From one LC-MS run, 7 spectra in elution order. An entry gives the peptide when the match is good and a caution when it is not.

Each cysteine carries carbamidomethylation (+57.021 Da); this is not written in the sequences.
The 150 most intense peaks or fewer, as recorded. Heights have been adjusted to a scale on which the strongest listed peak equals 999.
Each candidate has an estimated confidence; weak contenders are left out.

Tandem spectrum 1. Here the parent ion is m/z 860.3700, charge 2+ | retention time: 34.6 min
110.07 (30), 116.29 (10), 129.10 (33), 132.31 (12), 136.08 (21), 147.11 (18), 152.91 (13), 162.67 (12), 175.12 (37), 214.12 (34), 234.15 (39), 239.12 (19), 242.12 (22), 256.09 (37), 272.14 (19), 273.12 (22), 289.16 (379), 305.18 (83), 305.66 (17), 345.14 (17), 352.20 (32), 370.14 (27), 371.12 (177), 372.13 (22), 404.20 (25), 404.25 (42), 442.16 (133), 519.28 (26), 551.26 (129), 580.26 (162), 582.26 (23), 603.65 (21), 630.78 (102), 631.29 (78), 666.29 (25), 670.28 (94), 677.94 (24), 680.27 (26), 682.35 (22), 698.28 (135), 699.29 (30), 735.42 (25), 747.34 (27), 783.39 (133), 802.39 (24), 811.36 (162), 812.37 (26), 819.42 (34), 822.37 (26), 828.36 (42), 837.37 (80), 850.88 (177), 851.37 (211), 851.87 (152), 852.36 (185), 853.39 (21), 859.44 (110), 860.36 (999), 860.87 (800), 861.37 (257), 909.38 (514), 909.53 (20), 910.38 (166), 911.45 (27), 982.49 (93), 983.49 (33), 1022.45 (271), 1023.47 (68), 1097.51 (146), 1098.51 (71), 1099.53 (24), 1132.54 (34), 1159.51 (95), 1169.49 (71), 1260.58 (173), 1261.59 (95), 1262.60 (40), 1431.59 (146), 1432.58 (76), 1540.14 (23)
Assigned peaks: 147.11 (y1 +K), 234.15 (y2 +S), 305.18 (y3 +A), 404.25 (y4 +V), 519.28 (y5 +D), 682.35 (y6 +Y), 783.39 (y7 +T), 911.45 (y8 +Q), 982.49 (y9 +A), 1097.51 (y10 +D), 1260.58 (y11 +Y), 630.78 (y11(2+)), 273.12 (b3 +QGS), 129.10 (y1-H2O), 256.09 (b3-NH3), 370.14 (b4-H2O), 371.12 (b4-NH3), 442.16 (b5-NH3), 850.88 (prec-H2O(2+)), 851.37 (prec-NH3(2+)), 136.08 (Y immonium), 372.13 (b4-NH3 13C), 631.29 (y11(2+) 13C), 851.87 (prec-NH3(2+) 13C), 983.49 (y9 13C), 1098.51 (y10 13C)
Suggested sequence: QGSDAYDAQTYDVASK as its M+1 isotope
ID confidence: 55%
Other contenders: Q[Deamidated]GSDAYDAQTYDVASK (35%)
Deamidation and a 13C precursor both add about 1 Da.

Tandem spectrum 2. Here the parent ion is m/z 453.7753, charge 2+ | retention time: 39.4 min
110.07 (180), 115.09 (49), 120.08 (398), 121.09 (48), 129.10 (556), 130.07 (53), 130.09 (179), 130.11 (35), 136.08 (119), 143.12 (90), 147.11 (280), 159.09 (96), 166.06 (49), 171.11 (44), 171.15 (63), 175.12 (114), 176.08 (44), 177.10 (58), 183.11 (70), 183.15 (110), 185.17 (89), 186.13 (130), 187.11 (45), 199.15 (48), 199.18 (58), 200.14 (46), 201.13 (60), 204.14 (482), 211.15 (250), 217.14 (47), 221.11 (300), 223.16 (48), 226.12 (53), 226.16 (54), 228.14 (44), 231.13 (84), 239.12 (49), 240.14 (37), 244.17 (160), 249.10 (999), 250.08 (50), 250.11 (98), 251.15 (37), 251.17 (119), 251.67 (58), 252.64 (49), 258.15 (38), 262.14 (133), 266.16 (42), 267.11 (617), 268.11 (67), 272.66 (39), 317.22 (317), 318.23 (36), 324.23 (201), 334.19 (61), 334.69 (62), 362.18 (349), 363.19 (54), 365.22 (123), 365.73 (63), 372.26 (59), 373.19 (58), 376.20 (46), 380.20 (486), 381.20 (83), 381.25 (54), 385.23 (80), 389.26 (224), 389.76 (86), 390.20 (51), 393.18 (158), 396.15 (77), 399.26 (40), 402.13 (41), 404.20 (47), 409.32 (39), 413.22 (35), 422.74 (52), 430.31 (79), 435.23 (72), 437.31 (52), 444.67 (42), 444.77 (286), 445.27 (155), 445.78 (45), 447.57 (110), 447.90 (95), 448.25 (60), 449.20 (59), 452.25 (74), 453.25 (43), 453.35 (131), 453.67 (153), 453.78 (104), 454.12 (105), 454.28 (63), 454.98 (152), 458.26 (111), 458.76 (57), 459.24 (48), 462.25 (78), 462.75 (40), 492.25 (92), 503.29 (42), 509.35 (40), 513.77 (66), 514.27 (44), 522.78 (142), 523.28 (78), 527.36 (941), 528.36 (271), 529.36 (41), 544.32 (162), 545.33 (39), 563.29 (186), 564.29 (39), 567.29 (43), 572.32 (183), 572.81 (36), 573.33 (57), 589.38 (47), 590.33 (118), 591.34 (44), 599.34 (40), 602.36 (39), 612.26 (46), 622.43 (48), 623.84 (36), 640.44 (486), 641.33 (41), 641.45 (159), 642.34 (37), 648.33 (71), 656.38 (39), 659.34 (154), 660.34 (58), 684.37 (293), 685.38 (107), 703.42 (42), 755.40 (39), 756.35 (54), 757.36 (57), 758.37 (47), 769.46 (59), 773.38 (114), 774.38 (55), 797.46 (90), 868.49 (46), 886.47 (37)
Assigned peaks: 147.11 (y1 +K), 204.14 (y2 +G), 317.22 (y3 +I), 430.31 (y4 +L), 527.36 (y5 +P), 640.44 (y6 +L), 389.26 (y7(2+) +H), 267.11 (b2 +EH), 380.20 (b3 +L), 590.33 (b5 +PL), 703.42 (b6 +I), 129.10 (y1-H2O), 130.09 (y1-NH3), 186.13 (y2-H2O), 187.11 (y2-NH3), 249.10 (b2-H2O), 362.18 (b3-H2O), 459.24 (b4-H2O), 572.32 (b5-H2O), 239.12 (a2), 444.77 (prec-H2O(2+)), 143.12 (IG-CO internal), 171.11 (IG internal), 183.15 (LP-CO internal), 211.15 (LP internal), 324.23 (LPL internal), 381.25 (PLIG internal), 437.31 (LPLI internal), 110.07 (H immonium), 130.11 (y1-H2O 13C), 250.11 (b2-H2O 13C), 268.11 (b2 13C), 318.23 (y3 13C), 363.19 (b3-H2O 13C), 381.20 (b3 13C), 389.76 (y7(2+) 13C), 445.27 (prec-H2O(2+) 13C), 445.78 (prec-H2O(2+) 13C2), 528.36 (y5 13C), 529.36 (y5 13C2), 573.33 (b5-H2O 13C), 641.45 (y6 13C)
Suggested sequence: EHLPLIGK
ID confidence: 99%
Precursor mass error: +2.9 ppm; Bond coverage: 7 of 7; Residues the ladder does not order: none

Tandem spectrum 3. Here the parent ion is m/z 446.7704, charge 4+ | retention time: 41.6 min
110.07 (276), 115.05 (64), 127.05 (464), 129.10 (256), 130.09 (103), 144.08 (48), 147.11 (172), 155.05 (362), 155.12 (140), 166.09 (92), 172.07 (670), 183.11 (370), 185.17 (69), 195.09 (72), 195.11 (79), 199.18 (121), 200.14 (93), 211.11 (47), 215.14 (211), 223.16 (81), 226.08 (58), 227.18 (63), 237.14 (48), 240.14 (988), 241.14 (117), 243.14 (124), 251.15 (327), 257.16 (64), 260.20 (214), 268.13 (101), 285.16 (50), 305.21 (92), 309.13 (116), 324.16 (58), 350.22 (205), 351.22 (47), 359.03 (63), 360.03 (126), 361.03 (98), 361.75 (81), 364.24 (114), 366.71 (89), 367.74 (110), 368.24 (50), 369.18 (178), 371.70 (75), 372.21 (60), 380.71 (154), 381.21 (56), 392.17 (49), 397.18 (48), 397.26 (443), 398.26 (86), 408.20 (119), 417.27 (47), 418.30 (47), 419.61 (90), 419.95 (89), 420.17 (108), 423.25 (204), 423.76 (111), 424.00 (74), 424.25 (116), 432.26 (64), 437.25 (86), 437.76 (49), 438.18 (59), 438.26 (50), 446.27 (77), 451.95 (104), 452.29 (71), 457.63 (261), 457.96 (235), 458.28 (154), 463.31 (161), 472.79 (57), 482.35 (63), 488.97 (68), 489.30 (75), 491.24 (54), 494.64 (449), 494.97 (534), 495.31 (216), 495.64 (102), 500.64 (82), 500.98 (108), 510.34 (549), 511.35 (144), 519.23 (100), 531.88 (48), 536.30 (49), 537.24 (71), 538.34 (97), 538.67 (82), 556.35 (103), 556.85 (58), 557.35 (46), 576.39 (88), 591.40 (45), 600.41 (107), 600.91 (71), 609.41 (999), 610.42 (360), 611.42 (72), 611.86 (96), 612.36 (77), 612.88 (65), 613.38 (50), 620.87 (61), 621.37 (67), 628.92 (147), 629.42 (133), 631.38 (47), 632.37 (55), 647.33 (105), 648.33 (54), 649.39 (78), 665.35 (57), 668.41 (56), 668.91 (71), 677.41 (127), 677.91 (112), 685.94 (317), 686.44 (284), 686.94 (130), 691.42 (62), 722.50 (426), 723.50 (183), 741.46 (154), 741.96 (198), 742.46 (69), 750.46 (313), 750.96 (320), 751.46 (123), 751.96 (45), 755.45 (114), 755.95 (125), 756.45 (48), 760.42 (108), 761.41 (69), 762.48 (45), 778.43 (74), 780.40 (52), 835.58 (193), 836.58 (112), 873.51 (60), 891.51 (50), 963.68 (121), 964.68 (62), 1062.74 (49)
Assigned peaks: 147.11 (y1 +K), 260.20 (y2 +L), 397.26 (y3 +H), 510.34 (y4 +I), 609.41 (y5 +V), 305.21 (y5(2+)), 722.50 (y6 +I), 361.75 (y6(2+)), 835.58 (y7 +L), 418.30 (y7(2+)), 963.68 (y8 +K), 1062.74 (y9 +V), 531.88 (y9(2+)), 600.41 (y10(2+) +H), 628.92 (y11(2+) +G), 419.61 (y11(3+)), 685.94 (y12(2+) +N), 457.63 (y12(3+)), 750.46 (y13(2+) +E), 500.64 (y13(3+)), 538.34 (y14(3+) +I), 172.07 (b2 +GN), 285.16 (b3 +I), 129.10 (y1-H2O), 130.09 (y1-NH3), 741.46 (y13-H2O(2+)), 155.05 (b2-NH3), 268.13 (b3-NH3), 144.08 (a2), 257.16 (a3), 195.09 (GH internal), 199.18 (LI-CO internal), 215.14 (IE-CO internal), 223.16 (IH-CO internal), 227.18 (LI internal), 237.14 (HV internal), 243.14 (IE internal), 251.15 (IH internal), 309.13 (NGH internal), 350.22 (VIH internal), 364.24 (IHL internal), 408.20 (NGHV internal), 438.18 (ENGH internal), 463.31 (IVIH internal), 110.07 (H immonium), 351.22 (VIH internal 13C), 398.26 (y3 13C), 419.95 (y11(3+) 13C), 457.96 (y12(3+) 13C), 500.98 (y13(3+) 13C), 511.35 (y4 13C), 538.67 (y14(3+) 13C), 600.91 (y10(2+) 13C), 610.42 (y5 13C), 611.42 (y5 13C2), 629.42 (y11(2+) 13C), 686.44 (y12(2+) 13C), 686.94 (y12(2+) 13C2), 723.50 (y6 13C), 741.96 (y13-H2O(2+) 13C), 742.46 (y13-H2O(2+) 13C2), 750.96 (y13(2+) 13C), 751.46 (y13(2+) 13C2), 751.96 (y13(2+) 13C3), 836.58 (y7 13C), 964.68 (y8 13C)
Suggested sequence: GNIENGHVKLIVIHLK
ID confidence: 99%
Precursor mass error: +3.2 ppm; Bond coverage: 14 of 15; Residues the ladder does not order: G1-N2

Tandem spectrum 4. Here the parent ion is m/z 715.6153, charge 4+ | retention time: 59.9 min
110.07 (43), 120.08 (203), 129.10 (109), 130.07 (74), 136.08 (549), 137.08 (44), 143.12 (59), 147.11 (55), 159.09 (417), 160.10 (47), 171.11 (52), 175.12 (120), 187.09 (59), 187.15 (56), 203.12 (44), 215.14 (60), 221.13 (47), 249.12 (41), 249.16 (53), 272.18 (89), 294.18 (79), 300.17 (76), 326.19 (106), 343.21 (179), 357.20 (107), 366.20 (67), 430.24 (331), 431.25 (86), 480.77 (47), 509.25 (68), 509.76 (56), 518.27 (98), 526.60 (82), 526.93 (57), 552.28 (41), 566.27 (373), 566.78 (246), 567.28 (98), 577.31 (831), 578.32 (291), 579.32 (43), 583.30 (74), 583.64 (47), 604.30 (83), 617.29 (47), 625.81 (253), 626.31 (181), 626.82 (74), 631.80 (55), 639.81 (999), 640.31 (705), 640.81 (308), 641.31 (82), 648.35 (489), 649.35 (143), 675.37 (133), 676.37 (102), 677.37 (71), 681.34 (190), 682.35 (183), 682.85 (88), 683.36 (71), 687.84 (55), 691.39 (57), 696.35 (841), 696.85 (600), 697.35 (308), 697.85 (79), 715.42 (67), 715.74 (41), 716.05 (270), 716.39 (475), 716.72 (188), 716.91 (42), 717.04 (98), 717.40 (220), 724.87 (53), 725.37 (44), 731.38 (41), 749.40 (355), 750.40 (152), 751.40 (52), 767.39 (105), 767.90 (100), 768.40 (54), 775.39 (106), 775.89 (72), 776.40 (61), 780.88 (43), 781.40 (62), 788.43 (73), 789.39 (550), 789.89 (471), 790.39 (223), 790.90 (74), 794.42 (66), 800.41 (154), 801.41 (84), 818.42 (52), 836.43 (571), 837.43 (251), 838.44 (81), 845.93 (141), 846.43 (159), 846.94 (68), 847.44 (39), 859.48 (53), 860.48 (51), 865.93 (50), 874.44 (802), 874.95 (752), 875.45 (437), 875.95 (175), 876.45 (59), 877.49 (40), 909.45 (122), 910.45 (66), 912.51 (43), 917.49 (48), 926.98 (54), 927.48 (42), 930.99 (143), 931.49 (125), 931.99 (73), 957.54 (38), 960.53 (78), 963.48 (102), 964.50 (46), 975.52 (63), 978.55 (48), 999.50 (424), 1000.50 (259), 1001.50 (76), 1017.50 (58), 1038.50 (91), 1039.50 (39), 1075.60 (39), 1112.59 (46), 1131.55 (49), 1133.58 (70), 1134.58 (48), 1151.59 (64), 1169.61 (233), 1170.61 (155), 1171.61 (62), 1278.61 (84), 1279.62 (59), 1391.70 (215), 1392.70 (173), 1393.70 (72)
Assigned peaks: 175.12 (y1 +R), 343.21 (y3 +PA), 430.24 (y4 +S), 577.31 (y5 +F), 648.35 (y6 +A), 749.40 (y7 +T), 836.43 (y8 +S), 999.50 (y9 +Y), 1112.59 (y10 +I), 1169.61 (y11 +G), 604.30 (b4), 788.43 (b6 +LA), 1017.50 (b8 +ND), 509.25 (b8(2+)), 1131.55 (b9 +N), 566.27 (b9(2+)), 1278.61 (b10 +F), 639.81 (b10(2+)), 1391.70 (b11 +I), 696.35 (b11(2+)), 789.39 (b12(2+) +W), 526.60 (b12(3+)), 845.93 (b13(2+) +I), 874.44 (b14(2+) +G), 583.30 (b14(3+)), 930.99 (b15(2+) +I), 326.19 (y3-NH3), 731.38 (y7-H2O), 366.20 (y7-H2O(2+)), 818.42 (y8-H2O), 1151.59 (y11-H2O), 687.84 (b11-NH3(2+)), 780.88 (b12-NH3(2+)), 865.93 (b14-NH3(2+)), 1133.58 (b19-NH3(2+)), 143.12 (IG-CO internal), 171.11 (IG internal), 272.18 (IW-CO internal), 300.17 (IW internal), 357.20 (WIG internal), 110.07 (H immonium), 120.08 (F immonium), 136.08 (Y immonium), 159.09 (W immonium), 137.08 (Y immonium 13C), 160.10 (W immonium 13C), 431.25 (y4 13C), 509.76 (b8(2+) 13C), 526.93 (b12(3+) 13C), 566.78 (b9(2+) 13C), 567.28 (b9(2+) 13C2), 578.32 (y5 13C), 579.32 (y5 13C2), 583.64 (b14(3+) 13C), 640.31 (b10(2+) 13C), 640.81 (b10(2+) 13C2), 641.31 (b10(2+) 13C3), 649.35 (y6 13C), 696.85 (b11(2+) 13C), 697.35 (b11(2+) 13C2), 697.85 (b11(2+) 13C3), 750.40 (y7 13C), 751.40 (y7 13C2), 789.89 (b12(2+) 13C), 790.39 (b12(2+) 13C2), 790.90 (b12(2+) 13C3), 837.43 (y8 13C), 838.44 (y8 13C2), 846.43 (b13(2+) 13C), 846.94 (b13(2+) 13C2), 847.44 (b13(2+) 13C3), 874.95 (b14(2+) 13C), 875.45 (b14(2+) 13C2), 875.95 (b14(2+) 13C3), 931.49 (b15(2+) 13C), 931.99 (b15(2+) 13C2), 1000.50 (y9 13C), 1001.50 (y9 13C2), 1170.61 (y11 13C), 1171.61 (y11 13C2), 1279.62 (b10 13C), 1392.70 (b11 13C), 1393.70 (b11 13C2)
Suggested sequence: RFYHLANDNFIWIGIYSTAFSPAR
ID confidence: 99%
Precursor mass error: +1.0 ppm; Bond coverage: 17 of 23; Residues the ladder does not order: R1-H4, L5-A6, N7-D8, P22-A23

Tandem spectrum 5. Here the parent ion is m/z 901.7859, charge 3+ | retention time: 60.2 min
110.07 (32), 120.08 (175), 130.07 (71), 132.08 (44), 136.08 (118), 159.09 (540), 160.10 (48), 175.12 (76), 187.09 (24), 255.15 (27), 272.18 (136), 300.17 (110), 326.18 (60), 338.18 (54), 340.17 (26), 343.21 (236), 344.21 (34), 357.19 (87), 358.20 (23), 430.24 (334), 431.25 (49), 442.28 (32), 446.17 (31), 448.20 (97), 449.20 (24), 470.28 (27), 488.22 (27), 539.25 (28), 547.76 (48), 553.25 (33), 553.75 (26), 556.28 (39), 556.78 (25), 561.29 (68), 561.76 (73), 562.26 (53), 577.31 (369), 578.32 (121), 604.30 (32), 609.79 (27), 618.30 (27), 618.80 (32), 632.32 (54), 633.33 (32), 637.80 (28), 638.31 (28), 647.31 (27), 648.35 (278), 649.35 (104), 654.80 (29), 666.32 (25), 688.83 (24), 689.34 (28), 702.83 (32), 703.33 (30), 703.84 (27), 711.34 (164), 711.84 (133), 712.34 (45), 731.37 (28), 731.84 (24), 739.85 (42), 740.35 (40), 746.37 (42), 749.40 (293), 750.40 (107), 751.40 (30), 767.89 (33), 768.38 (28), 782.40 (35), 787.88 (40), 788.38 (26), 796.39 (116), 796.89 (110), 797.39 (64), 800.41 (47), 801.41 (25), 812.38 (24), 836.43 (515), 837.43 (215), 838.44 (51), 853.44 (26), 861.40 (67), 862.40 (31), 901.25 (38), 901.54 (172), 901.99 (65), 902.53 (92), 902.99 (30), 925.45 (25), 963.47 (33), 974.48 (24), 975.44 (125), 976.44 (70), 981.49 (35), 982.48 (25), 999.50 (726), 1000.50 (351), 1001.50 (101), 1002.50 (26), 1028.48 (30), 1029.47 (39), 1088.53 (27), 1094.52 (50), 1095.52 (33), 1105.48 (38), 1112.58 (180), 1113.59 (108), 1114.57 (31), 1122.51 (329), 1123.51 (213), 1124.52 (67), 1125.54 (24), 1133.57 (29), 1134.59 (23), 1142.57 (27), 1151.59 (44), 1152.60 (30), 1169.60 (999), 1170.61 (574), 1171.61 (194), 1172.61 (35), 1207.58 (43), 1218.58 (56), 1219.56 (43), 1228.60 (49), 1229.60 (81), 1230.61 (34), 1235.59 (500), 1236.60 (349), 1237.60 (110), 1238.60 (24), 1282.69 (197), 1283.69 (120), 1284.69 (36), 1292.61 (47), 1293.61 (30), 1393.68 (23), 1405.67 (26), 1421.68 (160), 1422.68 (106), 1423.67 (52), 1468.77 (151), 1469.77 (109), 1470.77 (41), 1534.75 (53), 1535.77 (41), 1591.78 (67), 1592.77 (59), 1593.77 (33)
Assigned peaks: 175.12 (y1 +R), 343.21 (y3 +PA), 430.24 (y4 +S), 577.31 (y5 +F), 648.35 (y6 +A), 749.40 (y7 +T), 836.43 (y8 +S), 999.50 (y9 +Y), 1112.58 (y10 +I), 1169.60 (y11 +G), 1282.69 (y12 +I), 1468.77 (y13 +W), 448.20 (b3 +FYH), 561.29 (b4 +L), 632.32 (b5 +A), 746.37 (b6 +N), 861.40 (b7 +D), 975.44 (b8 +N), 488.22 (b8(2+)), 1122.51 (b9 +F), 561.76 (b9(2+)), 1235.59 (b10 +I), 618.30 (b10(2+)), 1421.68 (b11 +W), 711.34 (b11(2+)), 1534.75 (b12 +I), 767.89 (b12(2+)), 1591.78 (b13 +G), 796.39 (b13(2+)), 1229.60 (b21(2+)), 326.18 (y3-NH3), 981.49 (y9-H2O), 1151.59 (y11-H2O), 1105.48 (b9-NH3), 553.25 (b9-NH3(2+)), 1218.58 (b10-NH3), 609.79 (b10-NH3(2+)), 702.83 (b11-NH3(2+)), 787.88 (b13-NH3(2+)), 1094.52 (a9), 1393.68 (a11), 272.18 (IW-CO internal), 300.17 (IW internal), 357.19 (WIG internal), 470.28 (IWIG internal), 110.07 (H immonium), 120.08 (F immonium), 136.08 (Y immonium), 159.09 (W immonium), 160.10 (W immonium 13C), 344.21 (y3 13C), 358.20 (WIG internal 13C), 431.25 (y4 13C), 449.20 (b3 13C), 553.75 (b9-NH3(2+) 13C), 562.26 (b9(2+) 13C), 578.32 (y5 13C), 618.80 (b10(2+) 13C), 649.35 (y6 13C), 703.33 (b11-NH3(2+) 13C), 703.84 (b11-NH3(2+) 13C2), 711.84 (b11(2+) 13C), 712.34 (b11(2+) 13C2), 750.40 (y7 13C), 768.38 (b12(2+) 13C), 788.38 (b13-NH3(2+) 13C), 796.89 (b13(2+) 13C), 797.39 (b13(2+) 13C2), 837.43 (y8 13C), 838.44 (y8 13C2), 862.40 (b7 13C), 976.44 (b8 13C), 982.48 (y9-H2O 13C), 1000.50 (y9 13C), 1001.50 (y9 13C2), 1002.50 (y9 13C3), 1095.52 (a9 13C), 1113.59 (y10 13C), 1123.51 (b9 13C), 1124.52 (b9 13C2), 1170.61 (y11 13C), 1171.61 (y11 13C2), 1172.61 (y11 13C3), 1236.60 (b10 13C), 1237.60 (b10 13C2), 1238.60 (b10 13C3), 1283.69 (y12 13C), 1284.69 (y12 13C2), 1422.68 (b11 13C), 1469.77 (y13 13C), 1470.77 (y13 13C2), 1592.77 (b13 13C), 1593.77 (b13 13C2)
Suggested sequence: FYHLANDNFIWIGIYSTAFSPAR
ID confidence: 99%
Precursor mass error: +2.9 ppm; Bond coverage: 20 of 22; Residues the ladder does not order: F1-H3

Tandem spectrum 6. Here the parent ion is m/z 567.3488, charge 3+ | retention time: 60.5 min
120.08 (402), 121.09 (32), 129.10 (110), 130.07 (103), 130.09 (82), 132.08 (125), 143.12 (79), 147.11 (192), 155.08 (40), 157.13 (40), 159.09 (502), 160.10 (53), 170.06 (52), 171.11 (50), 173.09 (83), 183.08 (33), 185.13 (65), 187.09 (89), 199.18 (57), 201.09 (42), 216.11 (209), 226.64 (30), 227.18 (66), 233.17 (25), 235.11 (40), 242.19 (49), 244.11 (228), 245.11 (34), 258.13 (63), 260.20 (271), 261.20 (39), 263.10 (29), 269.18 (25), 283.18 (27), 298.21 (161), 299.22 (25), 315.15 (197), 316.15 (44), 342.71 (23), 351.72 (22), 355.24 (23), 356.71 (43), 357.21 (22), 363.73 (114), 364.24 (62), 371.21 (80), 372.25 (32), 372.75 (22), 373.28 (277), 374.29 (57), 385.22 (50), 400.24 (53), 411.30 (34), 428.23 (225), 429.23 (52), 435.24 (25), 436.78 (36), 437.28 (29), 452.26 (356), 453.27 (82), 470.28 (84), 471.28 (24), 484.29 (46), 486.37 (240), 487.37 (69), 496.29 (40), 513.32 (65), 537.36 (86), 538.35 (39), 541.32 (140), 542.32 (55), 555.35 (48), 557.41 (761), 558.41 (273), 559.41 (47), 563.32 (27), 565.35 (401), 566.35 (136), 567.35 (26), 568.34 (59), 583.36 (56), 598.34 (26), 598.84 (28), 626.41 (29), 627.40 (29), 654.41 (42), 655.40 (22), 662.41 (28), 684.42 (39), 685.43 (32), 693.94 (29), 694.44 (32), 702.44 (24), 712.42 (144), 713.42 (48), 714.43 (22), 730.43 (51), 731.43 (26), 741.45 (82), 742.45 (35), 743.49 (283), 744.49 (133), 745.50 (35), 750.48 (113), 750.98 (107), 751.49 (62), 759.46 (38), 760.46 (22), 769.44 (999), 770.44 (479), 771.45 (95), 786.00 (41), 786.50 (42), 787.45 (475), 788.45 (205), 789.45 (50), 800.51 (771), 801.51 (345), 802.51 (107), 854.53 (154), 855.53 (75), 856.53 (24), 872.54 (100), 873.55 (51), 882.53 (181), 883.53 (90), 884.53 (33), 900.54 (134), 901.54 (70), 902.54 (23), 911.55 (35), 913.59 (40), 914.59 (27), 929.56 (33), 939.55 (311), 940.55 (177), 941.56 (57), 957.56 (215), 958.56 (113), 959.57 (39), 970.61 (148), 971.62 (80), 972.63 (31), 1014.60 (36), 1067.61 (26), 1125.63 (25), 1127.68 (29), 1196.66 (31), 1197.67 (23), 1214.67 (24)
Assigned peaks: 147.11 (y1 +K), 260.20 (y2 +L), 373.28 (y3 +I), 486.37 (y4 +I), 557.41 (y5 +A), 743.49 (y6 +W), 800.51 (y7 +G), 913.59 (y8 +L), 970.61 (y9 +G), 693.94 (y12(2+) +RIF), 750.48 (y13(2+) +L), 786.00 (y14(2+) +A), 201.09 (b2 +EA), 470.28 (b4 +LR), 583.36 (b5 +I), 730.43 (b6 +F), 787.45 (b7 +G), 900.54 (b8 +L), 957.56 (b9 +G), 1214.67 (b11 +WA), 129.10 (y1-H2O), 130.09 (y1-NH3), 242.19 (y2-H2O), 363.73 (y6-NH3(2+)), 183.08 (b2-H2O), 452.26 (b4-H2O), 226.64 (b4-H2O(2+)), 565.35 (b5-H2O), 283.18 (b5-H2O(2+)), 712.42 (b6-H2O), 356.71 (b6-H2O(2+)), 769.44 (b7-H2O), 385.22 (b7-H2O(2+)), 882.53 (b8-H2O), 939.55 (b9-H2O), 1125.63 (b10-H2O), 563.32 (b10-H2O(2+)), 1196.66 (b11-H2O), 598.84 (b11-H2O(2+)), 173.09 (a2), 702.44 (a6), 759.46 (a7), 872.54 (a8), 929.56 (a9), 567.35 (prec(3+)), 143.12 (GL-CO internal), 157.13 (AL-CO internal), 171.11 (GL internal), 185.13 (AL internal), 199.18 (II-CO internal), 216.11 (GW-CO internal), 227.18 (II internal), 244.11 (GW internal), 258.13 (WA internal), 298.21 (AII internal), 315.15 (GWA internal), 371.21 (WAI internal), 411.30 (AIIL internal), 428.23 (LGWA internal), 484.29 (WAII internal), 120.08 (F immonium), 159.09 (W immonium), 121.09 (F immonium 13C), 160.10 (W immonium 13C), 245.11 (GW internal 13C), 261.20 (y2 13C), 299.22 (AII internal 13C), 316.15 (GWA internal 13C), 357.21 (b6-H2O(2+) 13C), 364.24 (y6-NH3(2+) 13C), 374.29 (y3 13C), 429.23 (LGWA internal 13C), 453.27 (b4-H2O 13C), 471.28 (b4 13C), 487.37 (y4 13C), 558.41 (y5 13C), 559.41 (y5 13C2), 566.35 (b5-H2O 13C), 694.44 (y12(2+) 13C), 713.42 (b6-H2O 13C), 714.43 (b6-H2O 13C2), 731.43 (b6 13C), 744.49 (y6 13C), 750.98 (y13(2+) 13C), 751.49 (y13(2+) 13C2), 760.46 (a7 13C), 770.44 (b7-H2O 13C), 771.45 (b7-H2O 13C2), 786.50 (y14(2+) 13C), 788.45 (b7 13C), 789.45 (b7 13C2), 801.51 (y7 13C), 802.51 (y7 13C2), 873.55 (a8 13C), 883.53 (b8-H2O 13C), 884.53 (b8-H2O 13C2), 901.54 (b8 13C), 902.54 (b8 13C2), 914.59 (y8 13C), 940.55 (b9-H2O 13C), 941.56 (b9-H2O 13C2), 958.56 (b9 13C), 959.57 (b9 13C2), 971.62 (y9 13C), 972.63 (y9 13C2), 1197.67 (b11-H2O 13C)
Suggested sequence: EALRIFGLGWAIILK
ID confidence: 99%
Precursor mass error: +3.6 ppm; Bond coverage: 14 of 14; Residues the ladder does not order: none

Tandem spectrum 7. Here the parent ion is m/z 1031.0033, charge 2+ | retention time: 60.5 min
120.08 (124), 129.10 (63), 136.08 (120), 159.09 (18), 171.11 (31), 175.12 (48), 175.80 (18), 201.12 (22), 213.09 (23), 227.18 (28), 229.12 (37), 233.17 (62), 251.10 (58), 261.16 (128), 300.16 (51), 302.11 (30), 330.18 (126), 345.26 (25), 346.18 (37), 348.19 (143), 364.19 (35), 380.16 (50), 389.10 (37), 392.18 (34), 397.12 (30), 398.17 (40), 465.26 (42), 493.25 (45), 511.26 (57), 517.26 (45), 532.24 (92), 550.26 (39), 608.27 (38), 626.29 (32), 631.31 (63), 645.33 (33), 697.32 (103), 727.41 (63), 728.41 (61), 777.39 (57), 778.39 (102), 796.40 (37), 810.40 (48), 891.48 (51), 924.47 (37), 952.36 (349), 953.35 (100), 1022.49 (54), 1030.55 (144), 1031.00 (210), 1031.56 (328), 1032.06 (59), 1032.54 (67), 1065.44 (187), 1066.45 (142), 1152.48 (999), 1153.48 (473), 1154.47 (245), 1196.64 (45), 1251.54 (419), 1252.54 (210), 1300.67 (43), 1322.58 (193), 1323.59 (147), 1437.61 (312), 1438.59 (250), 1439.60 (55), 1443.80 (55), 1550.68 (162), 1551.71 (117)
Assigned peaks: 175.12 (y1 +R), 261.16 (b2 +IF), 348.19 (b3 +S), 511.26 (b4 +Y), 810.40 (b7 +LDA), 330.18 (b3-H2O), 493.25 (b4-H2O), 891.48 (b8-H2O), 233.17 (a2), 120.08 (F immonium), 136.08 (Y immonium)
Suggested sequence: IFSYLDAVSLLCTGCVSR
ID confidence: 90%
Precursor mass error: -7.3 ppm; Bond coverage: 5 of 17; Residues the ladder does not order: I1-F2, L5-A7, V8-S17

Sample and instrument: Sampled organism(s): Homo sapiens. The digesting enzyme was trypsin. Peptides were fragmented with HCD.